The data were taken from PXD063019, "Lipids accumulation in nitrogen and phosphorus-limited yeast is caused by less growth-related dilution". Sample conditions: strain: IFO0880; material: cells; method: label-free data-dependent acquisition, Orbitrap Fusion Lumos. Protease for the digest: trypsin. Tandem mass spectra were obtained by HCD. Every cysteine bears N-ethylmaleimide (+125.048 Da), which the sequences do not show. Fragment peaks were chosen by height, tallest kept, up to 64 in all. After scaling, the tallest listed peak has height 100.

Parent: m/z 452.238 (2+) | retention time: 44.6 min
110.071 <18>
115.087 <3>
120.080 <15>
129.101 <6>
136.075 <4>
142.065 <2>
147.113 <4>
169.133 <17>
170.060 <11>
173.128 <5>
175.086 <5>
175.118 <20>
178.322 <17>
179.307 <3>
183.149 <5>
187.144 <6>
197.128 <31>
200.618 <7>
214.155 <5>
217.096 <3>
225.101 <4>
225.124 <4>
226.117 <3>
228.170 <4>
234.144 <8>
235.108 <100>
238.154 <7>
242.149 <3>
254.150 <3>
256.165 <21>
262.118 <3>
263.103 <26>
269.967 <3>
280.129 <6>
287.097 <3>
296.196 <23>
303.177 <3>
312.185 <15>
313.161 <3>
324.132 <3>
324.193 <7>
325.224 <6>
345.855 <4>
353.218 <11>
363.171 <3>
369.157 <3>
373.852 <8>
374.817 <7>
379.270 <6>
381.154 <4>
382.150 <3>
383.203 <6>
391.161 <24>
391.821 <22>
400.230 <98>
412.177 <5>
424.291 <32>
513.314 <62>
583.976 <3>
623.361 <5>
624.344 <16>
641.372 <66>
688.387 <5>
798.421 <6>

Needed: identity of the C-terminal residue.
Arginine (R).

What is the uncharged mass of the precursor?
Mass (neutral) 902.461 Da, computed as (m/z − 1.00728) × 2.

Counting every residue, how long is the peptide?
7 residues.

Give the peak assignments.
175.118 y1, 303.177 y2, 400.230 y3, 513.314 y4, 641.372 y5, 263.103 b2, 391.161 b3, 383.203 y3-NH3, 624.344 y5-NH3, 235.108 a2, 214.155 QL-CO internal, 226.117 PQ internal, 242.149 QL internal, 120.080 Imm-F

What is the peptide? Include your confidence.
DFQLPQR
Posterior probability: 0.99
Also possible: none found